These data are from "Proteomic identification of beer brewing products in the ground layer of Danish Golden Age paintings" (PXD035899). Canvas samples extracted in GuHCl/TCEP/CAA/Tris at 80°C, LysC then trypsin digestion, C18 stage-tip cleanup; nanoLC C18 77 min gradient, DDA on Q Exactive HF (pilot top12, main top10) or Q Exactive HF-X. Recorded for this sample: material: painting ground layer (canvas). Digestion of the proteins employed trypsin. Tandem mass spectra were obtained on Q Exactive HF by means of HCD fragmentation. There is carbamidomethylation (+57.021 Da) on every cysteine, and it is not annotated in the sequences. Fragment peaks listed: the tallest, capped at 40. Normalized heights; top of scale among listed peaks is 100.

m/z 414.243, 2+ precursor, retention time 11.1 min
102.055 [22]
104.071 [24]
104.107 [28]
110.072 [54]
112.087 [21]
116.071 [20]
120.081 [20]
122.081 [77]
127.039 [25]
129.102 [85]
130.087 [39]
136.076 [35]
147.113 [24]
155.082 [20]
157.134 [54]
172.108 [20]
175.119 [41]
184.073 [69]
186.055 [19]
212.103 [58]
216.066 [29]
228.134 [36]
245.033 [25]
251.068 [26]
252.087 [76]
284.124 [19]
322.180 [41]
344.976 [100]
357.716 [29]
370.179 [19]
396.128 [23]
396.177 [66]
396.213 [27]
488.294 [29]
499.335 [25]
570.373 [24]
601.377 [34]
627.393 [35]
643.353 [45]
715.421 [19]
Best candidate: (+42.01)-ASGAVRPK
How sure: 90%
Mods: acetylation on the N-terminus; Chemical formula: C35H62N12O11; Monoisotopic mass: 826.4661 Da; Matched intensity: 19%; Backbone bonds with an ion: 5 of 7; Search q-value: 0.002; Precursor neutral mass: 826.471 Da; Stretches of unproven order: V5-P7
Peak assignments:
ion	m/z
imm. R-NH3	112.087
y1-H2O	129.102
y1-NH3	130.087
y1	147.113
y7²⁺	357.716
y4	499.335
y5	570.373
y6	627.393